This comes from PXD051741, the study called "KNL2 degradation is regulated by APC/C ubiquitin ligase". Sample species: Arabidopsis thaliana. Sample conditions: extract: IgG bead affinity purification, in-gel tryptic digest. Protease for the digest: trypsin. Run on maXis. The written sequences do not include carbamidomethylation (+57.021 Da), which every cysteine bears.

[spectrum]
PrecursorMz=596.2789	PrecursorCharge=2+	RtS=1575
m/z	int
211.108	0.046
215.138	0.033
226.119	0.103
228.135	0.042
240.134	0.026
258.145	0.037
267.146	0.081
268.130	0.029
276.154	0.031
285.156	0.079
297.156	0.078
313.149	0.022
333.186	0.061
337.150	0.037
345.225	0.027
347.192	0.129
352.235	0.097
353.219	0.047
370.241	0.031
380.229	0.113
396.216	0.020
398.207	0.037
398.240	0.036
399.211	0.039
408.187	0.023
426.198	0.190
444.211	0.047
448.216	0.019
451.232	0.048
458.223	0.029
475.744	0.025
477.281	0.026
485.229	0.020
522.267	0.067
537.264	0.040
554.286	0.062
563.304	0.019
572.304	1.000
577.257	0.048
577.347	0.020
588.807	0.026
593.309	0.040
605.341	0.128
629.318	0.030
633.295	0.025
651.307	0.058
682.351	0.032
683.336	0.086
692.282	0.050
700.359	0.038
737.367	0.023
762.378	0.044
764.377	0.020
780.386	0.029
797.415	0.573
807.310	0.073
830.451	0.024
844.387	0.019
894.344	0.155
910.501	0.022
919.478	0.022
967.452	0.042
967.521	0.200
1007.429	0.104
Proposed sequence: AILSDDEDASR, fairly high
PTMs: none
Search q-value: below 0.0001
Observed mass: 1190.543 Da
Residues whose order the peaks leave open: A1-I2, A9-R11
Fragment ions:
894.34: y(8)
1007.43: y(9)
807.31: y(7)
333.19: y(3)
692.28: y(6)
577.26: y(5)
448.22: y(4)